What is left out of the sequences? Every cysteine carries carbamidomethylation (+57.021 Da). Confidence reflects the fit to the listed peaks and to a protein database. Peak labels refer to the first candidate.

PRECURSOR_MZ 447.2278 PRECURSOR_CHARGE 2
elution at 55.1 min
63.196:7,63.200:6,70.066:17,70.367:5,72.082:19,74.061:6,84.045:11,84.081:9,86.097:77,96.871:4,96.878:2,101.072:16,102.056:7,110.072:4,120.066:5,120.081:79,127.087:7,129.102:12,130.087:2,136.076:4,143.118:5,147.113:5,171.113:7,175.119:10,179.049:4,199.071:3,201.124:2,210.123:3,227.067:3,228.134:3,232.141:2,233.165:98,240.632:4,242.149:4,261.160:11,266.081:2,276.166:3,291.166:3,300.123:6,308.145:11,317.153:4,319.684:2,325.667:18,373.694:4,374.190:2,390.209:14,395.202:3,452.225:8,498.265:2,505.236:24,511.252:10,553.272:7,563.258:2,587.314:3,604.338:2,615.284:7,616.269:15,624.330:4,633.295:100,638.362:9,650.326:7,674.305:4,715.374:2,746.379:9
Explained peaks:
y1: 175.12
y2: 276.17
y3: 390.21
y4: 505.24
y5: 633.30
y5²⁺: 317.15
y6: 746.38
y6²⁺: 373.69
b2: 261.16
y5-H2O: 615.28
y5-NH3: 616.27
y5-H2O²⁺: 308.15
a2: 233.17
int(IQ): 242.15
imm(T): 74.06
imm(Q-NH3): 84.05
imm(L/I): 86.10
imm(Q): 101.07
imm(F): 120.08
Best match: FIQDNTR
Confidence in the match: 0.99
PTMs: none
Elemental formula: C38H60N12O13
Precursor mass error: +0.9 ppm
Matched intensity: 67%
Bonds covered: 6 of 6
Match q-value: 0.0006
Order not fixed by the main ion series: none

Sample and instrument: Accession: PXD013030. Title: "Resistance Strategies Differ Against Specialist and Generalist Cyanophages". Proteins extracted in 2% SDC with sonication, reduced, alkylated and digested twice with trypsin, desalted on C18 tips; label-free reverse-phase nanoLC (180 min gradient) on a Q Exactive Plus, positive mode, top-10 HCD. Protease: trypsin. MS/MS fragmentation: HCD.